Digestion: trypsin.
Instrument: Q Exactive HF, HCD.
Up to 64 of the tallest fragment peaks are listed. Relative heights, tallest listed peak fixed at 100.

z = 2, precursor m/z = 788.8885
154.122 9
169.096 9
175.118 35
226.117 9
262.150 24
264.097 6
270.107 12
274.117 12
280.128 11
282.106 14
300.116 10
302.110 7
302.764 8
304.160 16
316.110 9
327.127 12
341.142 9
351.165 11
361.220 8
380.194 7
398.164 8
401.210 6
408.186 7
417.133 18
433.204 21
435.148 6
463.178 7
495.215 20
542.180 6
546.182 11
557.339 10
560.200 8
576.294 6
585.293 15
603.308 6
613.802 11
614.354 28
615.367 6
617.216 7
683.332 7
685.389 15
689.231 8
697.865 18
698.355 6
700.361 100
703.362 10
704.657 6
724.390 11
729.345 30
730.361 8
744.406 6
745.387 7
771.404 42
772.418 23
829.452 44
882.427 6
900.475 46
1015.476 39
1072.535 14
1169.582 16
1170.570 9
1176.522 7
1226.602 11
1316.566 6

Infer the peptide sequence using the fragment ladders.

In neutral form, the 2+ precursor at m/z 788.8885 has a mass of 1575.762 Da.

For the y series, read from the C-terminus and start from water plus a proton (19.018):
y1 175.118: +156.100 = R
y2 262.150: +87.032 = S
y3 361.220: +99.070 = V
y5 557.339: +196.119 = maybe P + V; order not shown
y6 614.354: +57.015 = G
y7 685.389: +71.035 = A
y8 772.418: +87.029 = S
y9 829.452: +57.034 = G
y10 900.475: +71.023 = A
y12 1072.535: +172.060 = maybe D + G; order not shown
y13 1169.582: +97.047 = P
y14 1226.602: +57.020 = G
Going from the last y ion to the whole peptide (MH+): 350.17 = residues not identified by this step

b series, N-terminal end first, starting from the mass of a proton (1.007):
b? 280.128: +279.121 = residues not identified by this step
b? 351.165: +71.037 = A
b? 408.186: +57.021 = G

These singly charged ions give only part of the sequence: [279.121]AGP[172.060]AGSAG[196.119]VSR.

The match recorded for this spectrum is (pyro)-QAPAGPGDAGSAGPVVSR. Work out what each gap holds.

- (pyro)-QAP: calculated 279.122, observed 279.121
- GD: calculated 172.048, observed 172.060
- PV: calculated 196.121, observed 196.119
Peptide mass: 1575.764 Da (calculated).

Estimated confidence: 0.99
Ions assigned: 175.118: y1 | 226.117: internal PAG | 262.150: y2 | 270.107: internal PGD | 280.128: b3 | 327.127: internal GPGD | 341.142: internal PGDA | 351.165: b4 | 361.220: y3 | 380.194: a5 | 398.164: internal PGDAG | 408.186: b5 | 495.215: internal PAGPGD | 557.339: y5 | 576.294: y13-H2O²⁺ | 585.293: y13²⁺ | 613.802: y14²⁺ | 614.354: y6 | 685.389: y7 | 697.865: y16²⁺ | 772.418: y8 | 829.452: y9 | 900.475: y10 | 1072.535: y12 | 1169.582: y13 | 1226.602: y14